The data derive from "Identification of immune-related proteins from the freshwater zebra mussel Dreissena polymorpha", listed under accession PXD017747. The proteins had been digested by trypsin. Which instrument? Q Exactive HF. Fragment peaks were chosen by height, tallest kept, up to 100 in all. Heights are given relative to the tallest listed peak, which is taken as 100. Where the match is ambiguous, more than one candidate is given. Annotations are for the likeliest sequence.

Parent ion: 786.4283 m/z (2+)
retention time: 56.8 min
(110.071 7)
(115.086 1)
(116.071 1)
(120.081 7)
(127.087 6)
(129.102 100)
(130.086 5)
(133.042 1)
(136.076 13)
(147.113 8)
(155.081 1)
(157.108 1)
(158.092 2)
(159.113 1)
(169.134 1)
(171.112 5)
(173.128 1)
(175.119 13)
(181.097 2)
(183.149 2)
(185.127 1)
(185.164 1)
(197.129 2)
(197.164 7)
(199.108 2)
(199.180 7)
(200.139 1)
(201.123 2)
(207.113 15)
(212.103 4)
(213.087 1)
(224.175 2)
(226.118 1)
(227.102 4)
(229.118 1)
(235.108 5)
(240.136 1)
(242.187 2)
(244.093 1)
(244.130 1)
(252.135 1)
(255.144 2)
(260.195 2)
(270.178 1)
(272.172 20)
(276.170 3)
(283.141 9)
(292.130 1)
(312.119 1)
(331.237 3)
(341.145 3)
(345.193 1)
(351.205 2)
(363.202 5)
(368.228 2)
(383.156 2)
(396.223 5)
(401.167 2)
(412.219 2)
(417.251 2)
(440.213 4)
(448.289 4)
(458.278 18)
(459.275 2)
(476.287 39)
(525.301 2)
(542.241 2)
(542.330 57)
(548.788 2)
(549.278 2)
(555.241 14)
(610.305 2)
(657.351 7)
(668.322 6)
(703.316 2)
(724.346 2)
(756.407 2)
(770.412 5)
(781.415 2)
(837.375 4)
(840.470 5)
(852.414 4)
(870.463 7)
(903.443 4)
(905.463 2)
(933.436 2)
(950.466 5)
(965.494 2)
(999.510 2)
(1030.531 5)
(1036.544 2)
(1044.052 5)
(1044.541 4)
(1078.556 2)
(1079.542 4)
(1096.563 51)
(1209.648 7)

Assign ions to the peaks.
147.113 y1, 260.195 y2, 331.237 y3, 542.330 y5, 657.351 y6, 870.463 y8, 999.510 y9, 1096.563 y10, 548.788 y10^2, 1209.648 y11, 235.108 b2, 363.202 b3, 476.287 b4, 129.102 y1-18, 130.086 y1-17, 242.187 y2-18, 525.301 y5-17, 1078.556 y10-18, 1079.542 y10-17, 345.193 b3-18, 458.278 b4-18, 207.113 a2, 448.289 a4, 185.127 AL internal, 199.108 PE-28 internal, 212.103 PN internal, 213.087 DP internal, 227.102 PE internal, 244.093 EN internal, 276.170 FK internal, 283.141 PNA internal, 341.145 PEN internal, 396.223 PNAL internal, 440.213 PENV internal, 555.241 PENVD internal, 120.081 imm. F

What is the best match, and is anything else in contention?
* SFKLPENVDPNALK (prob. 0.99)

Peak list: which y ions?
y1, y2, y3, y5, y6, y8, y9, y10 and y11.

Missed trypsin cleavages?
Missed cleavages: 1; C-terminal to K3.

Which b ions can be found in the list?
b2, b3 and b4.